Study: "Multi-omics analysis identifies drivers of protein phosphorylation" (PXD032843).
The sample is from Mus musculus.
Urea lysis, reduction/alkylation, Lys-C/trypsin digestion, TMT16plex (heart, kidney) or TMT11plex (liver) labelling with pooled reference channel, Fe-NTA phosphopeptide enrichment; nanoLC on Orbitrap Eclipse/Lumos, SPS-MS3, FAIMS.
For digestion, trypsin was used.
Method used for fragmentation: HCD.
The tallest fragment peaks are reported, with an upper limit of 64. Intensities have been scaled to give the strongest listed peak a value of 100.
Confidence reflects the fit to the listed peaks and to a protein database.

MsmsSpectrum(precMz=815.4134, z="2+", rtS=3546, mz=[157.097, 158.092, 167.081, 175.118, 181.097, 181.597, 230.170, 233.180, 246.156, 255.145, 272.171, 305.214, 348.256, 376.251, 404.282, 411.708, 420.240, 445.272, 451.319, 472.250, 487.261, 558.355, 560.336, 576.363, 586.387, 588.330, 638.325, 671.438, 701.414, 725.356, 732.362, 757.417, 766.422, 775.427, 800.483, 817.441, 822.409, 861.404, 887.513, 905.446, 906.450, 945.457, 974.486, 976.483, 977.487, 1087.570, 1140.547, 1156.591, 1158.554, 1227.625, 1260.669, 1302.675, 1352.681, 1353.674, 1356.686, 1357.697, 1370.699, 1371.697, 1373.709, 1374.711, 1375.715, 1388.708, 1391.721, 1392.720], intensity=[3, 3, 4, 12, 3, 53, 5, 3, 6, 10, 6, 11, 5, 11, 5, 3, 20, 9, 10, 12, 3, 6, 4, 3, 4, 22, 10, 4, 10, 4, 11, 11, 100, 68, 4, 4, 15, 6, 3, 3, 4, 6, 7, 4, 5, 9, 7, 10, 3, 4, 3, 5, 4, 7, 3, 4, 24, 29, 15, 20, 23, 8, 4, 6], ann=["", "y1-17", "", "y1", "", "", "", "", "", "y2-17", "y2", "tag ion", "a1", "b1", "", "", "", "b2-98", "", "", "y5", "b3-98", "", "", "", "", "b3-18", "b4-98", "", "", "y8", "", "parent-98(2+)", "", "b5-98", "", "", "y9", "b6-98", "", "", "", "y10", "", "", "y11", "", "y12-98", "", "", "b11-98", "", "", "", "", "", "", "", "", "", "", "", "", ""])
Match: [+304.2071]-AS[+79.9663]LLESSAAGSPR (firm)
Modified residues: a TMTpro tag on the N-terminus and phosphorylation on S2
Elemental formula: C59[13C]7H114N17[15N]2O26P
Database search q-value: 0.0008
Taxon: Mus musculus
Order taken from the database: S6-A8, A9-S11